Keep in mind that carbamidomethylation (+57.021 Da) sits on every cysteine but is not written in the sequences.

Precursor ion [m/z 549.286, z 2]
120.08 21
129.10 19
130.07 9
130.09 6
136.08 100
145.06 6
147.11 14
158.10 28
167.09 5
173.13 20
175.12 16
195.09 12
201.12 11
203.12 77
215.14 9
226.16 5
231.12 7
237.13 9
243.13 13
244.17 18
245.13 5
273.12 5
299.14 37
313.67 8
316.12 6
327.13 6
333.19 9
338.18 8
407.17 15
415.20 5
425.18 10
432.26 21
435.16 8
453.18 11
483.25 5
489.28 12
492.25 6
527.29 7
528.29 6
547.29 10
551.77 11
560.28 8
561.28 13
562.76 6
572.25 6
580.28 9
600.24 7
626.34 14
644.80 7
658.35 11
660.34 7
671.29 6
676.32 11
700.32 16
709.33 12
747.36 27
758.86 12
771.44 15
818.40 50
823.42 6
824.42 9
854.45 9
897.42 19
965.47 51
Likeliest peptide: YYINSNVPK, fairly high
PTMs: none
Monoisotopic mass: 1096.5553 Da
Backbone bonds with an ion: 4 of 8
Precursor neutral mass: 1096.557 Da
Ion assignments: immonium Y at 136.08; a2 at 299.14; y1-H2O at 129.10; y2 at 244.17; y7 at 771.44; y1 at 147.11; y6 at 658.35; y1-NH3 at 130.09; b2 at 327.13; int. NSNV at 415.20; y2-H2O at 226.16
Looks chimeric with: MVEEGHFAAEDVASR, charge 3, m/z 549.92; its peaks: y1 at 175.12; b2 at 231.12; y3 at 333.19; y4 at 432.26; y5 at 547.29; y6 at 676.32; y7 at 747.36; y8 at 818.40; y9 at 965.47

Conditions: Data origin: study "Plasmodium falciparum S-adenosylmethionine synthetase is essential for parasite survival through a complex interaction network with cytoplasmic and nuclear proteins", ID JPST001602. Conditions of this sample: organism: Plasmodium falciparum; strain: NF54; extract: streptavidin pull-down of biotinylated proteins; method: nanoLC-MS/MS Orbitrap Exploris 480 DDA positive mode. enzyme=trypsin. Ions fragmented via HCD.